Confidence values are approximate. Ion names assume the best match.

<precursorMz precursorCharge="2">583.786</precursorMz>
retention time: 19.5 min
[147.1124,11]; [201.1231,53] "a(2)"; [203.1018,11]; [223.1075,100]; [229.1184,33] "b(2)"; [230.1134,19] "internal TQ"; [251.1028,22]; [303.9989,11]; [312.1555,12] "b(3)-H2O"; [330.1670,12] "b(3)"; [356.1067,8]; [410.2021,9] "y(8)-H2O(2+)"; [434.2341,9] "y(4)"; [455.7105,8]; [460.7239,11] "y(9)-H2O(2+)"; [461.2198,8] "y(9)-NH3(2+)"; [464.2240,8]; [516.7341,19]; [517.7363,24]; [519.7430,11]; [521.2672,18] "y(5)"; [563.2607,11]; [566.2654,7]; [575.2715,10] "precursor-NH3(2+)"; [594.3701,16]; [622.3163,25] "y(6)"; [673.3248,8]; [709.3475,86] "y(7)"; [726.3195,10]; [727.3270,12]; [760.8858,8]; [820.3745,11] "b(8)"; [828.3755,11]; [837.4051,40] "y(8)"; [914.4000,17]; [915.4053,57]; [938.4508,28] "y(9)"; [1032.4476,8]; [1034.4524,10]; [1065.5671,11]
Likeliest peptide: DLTQSTSSTAR [99%]
Modifications: none; Intensity explained: 48%; Bonds covered: 7 of 10; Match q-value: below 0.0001; Measured neutral mass: 1165.557 Da; Stretches of unproven order: D1-L2, T9-R11

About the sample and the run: Organism of origin: Bos taurus. enzyme=trypsin. Acquisition: HCD on Q Exactive.